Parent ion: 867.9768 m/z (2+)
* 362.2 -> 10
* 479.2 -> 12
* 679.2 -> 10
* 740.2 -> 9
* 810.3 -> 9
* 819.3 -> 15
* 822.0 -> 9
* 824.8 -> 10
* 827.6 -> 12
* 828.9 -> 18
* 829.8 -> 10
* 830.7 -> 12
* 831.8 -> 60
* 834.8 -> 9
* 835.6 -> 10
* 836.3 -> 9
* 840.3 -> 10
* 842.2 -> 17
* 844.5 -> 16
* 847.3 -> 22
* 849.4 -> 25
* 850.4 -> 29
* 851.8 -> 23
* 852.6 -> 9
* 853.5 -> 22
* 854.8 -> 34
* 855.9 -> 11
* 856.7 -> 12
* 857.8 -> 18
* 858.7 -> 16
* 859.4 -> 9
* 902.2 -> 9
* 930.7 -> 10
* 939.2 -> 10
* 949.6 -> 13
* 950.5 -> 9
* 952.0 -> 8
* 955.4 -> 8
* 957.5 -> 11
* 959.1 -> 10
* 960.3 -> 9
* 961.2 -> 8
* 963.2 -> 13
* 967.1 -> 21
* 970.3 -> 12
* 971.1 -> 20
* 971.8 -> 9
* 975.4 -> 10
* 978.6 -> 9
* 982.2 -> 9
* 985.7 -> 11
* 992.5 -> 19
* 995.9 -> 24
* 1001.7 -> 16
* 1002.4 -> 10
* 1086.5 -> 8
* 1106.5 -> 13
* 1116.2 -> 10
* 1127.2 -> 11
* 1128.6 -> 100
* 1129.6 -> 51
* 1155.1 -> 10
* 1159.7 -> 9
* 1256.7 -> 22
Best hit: YSEVKPALINMVTAAK
Assignment confidence: 90%
Molecular formula: C78H131N19O23S; Bond coverage: 4 of 15; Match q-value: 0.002; Source protein: 5-methyltetrahydropteroyltriglutamate--homocysteine S-methyltransferase (KP509_12G086700, A0A8T2TNS2); Protein positions: 845-860; Protein's organism: Ceratopteris richardii
Assignments:
mz,ion
847.3,y(8)
1128.6,y(11)
1256.7,y(12)
479.2,b(4)
1001.7,b(9)
362.2,b(3)-H2O
1129.6,y(11) isotope

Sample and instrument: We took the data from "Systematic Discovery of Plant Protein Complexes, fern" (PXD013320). Sampled organism(s): Ceratopteris richardii. The sample: run type: fraction series; material: frond extract; extract: native extract, size exclusion chromatography. Proteins were proteolysed with trypsin. Data were collected on Orbitrap Fusion. Fragment m/z values are accurate only to about 0.5.